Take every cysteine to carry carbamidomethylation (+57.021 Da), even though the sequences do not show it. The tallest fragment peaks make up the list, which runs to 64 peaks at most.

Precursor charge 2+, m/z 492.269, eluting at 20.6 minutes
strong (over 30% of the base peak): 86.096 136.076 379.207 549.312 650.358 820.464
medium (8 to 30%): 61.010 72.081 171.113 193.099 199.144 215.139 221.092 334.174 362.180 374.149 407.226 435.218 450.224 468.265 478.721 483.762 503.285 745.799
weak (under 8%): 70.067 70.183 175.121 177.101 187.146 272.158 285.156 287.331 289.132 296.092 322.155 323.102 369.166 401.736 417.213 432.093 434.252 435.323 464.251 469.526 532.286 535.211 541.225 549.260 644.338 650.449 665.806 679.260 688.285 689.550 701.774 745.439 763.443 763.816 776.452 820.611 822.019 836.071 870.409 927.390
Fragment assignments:
- 175.121: y1
- 379.207: y3
- 549.312: y5
- 650.358: y6
- 763.443: y7
- 820.464: y8
- 221.092: b2
- 334.174: b3
- 435.218: b4
- 362.180: y3-NH3
- 532.286: y5-NH3
- 745.439: y7-H2O
- 401.736: y8-H2O(2+)
- 417.213: b4-H2O
- 644.338: b7-H2O
- 193.099: a2
- 407.226: a4
- 171.113: int(GI)
- 215.139: int(IT)
- 272.158: int(GIT)
- 86.096: Imm-L/I
- 136.076: Imm-Y
Top candidate: YGITGIGFR [very strong, 99%]
PTMs: none | Formula: C46H70N12O12 | Calculated monoisotopic mass: 982.5236 Da | Explained intensity: 62% | Cleavages seen: 6 of 8 | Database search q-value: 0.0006 | From protein: Jacalin-type lectin domain-containing protein (A0A3Q2GSZ5) | Protein positions: 278-286 | Taxon: Equus caballus | Observed mass: 982.523 Da

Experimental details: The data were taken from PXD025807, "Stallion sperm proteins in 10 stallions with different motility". Organism(s): Equus caballus. Conditions of this sample: material: spermatozoa; method: reversed-phase UHPLC, positive ESI, Q-TOF, auto MS/MS, label-free. Protease for the digest: trypsin. The peptide ions were fragmented by CID.